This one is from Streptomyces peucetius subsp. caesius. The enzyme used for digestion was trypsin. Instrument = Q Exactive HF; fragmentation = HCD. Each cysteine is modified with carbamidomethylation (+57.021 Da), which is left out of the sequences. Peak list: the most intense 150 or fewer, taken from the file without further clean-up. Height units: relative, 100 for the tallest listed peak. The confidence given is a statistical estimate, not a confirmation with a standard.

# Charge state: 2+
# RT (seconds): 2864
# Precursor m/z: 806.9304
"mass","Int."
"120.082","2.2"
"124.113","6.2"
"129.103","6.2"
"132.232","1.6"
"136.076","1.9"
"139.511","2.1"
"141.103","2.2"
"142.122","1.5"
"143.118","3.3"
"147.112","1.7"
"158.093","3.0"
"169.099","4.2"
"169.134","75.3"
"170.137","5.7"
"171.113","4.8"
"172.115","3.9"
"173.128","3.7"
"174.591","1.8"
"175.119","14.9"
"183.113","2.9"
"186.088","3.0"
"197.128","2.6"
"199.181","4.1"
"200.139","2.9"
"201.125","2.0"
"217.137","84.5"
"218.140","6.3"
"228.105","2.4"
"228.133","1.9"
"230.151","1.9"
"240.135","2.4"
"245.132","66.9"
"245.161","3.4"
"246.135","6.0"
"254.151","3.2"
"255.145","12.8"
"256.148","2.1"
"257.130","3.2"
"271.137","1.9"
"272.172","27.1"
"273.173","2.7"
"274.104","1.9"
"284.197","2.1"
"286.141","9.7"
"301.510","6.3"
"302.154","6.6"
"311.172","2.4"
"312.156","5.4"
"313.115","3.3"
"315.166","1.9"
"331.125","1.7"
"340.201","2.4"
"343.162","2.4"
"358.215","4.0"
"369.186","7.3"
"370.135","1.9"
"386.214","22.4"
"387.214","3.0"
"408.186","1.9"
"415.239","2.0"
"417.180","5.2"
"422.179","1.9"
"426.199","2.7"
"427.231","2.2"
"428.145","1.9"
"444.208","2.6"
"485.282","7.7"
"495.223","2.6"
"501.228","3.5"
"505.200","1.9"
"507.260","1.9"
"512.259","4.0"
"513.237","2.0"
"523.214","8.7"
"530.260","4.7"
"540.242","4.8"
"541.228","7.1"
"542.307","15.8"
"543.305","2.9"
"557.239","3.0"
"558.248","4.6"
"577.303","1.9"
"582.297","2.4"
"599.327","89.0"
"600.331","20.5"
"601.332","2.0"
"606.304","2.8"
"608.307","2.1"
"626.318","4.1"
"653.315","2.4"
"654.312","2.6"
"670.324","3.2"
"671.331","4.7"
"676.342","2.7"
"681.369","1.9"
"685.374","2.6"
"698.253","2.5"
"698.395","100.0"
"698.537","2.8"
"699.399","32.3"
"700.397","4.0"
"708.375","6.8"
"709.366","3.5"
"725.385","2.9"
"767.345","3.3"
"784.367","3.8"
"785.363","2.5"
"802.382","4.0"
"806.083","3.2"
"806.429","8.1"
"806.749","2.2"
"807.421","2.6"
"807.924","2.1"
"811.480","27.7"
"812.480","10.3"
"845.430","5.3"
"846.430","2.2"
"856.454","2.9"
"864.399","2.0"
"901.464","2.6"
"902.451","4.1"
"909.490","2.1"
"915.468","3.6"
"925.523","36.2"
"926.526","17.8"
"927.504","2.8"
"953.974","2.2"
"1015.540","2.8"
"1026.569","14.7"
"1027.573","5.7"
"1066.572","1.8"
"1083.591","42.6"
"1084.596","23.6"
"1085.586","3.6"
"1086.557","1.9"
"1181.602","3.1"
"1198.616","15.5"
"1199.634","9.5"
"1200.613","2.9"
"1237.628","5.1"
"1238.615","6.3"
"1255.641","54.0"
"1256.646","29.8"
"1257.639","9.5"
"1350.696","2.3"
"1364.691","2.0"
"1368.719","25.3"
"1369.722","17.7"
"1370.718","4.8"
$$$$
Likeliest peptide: LMLGDGTNIVGGVNPR (0.99)
Precursor error: +3.7 ppm; Matched intensity: 74%; Backbone bonds with an ion: 14 of 15; Taxon: Streptomyces peucetius; Stretches of unproven order: L1-M2
Labelled peaks:
- 698.395: y7
- 599.327: y6
- 217.137: a2
- 245.132: b2
- 1255.641: y13
- 1083.591: y11
- 925.523: y9
- 699.399: y7 13C
- 1256.646: y13 13C
- 811.480: y8
- 272.172: y2
- 1368.719: y14
- 1084.596: y11 13C
- 386.214: y3
- 600.331: y6 13C
- 926.526: y9 13C
- 1369.722: y14 13C
- 542.307: y5
- 1198.616: y12
- 175.119: y1
- 1026.569: y10
- 255.145: y2-NH3
- 812.480: y8 13C
- 286.141: internal LGD
- 1257.639: y13 13C2
- 485.282: y4
- 369.186: y3-NH3
- 302.154: internal MLG
- 218.140: a2 13C
- 1238.615: y13-NH3
- 246.135: b2 13C
- 1027.573: y10 13C
- 417.180: internal MLGD
- 1237.628: y13-H2O
- 171.113: internal LG
- 1370.718: y14 13C2
- 530.260: b5
- 802.382: b8
- 700.397: y7 13C2
- 512.259: b5-H2O
- 358.215: b3
- 784.367: b8-H2O
- 915.468: b9
- 143.118: internal LG-CO
- 670.324: b7-H2O
- 1181.602: y12-NH3
- 387.214: y3 13C
- 158.093: y1-NH3
- 543.305: y5 13C
- 200.139: internal NI-CO
- 273.173: y2 13C
- 582.297: y6-NH3
- 340.201: b3-H2O
- 311.172: internal VNP
- 343.162: internal LGDG
- 256.148: y2-NH3 13C
- 415.239: b4
- 601.332: y6 13C2
- 228.133: internal NI
- 681.369: y7-NH3
- 274.104: internal DGT
- 1066.572: y11-NH3
- 331.125: internal GDGT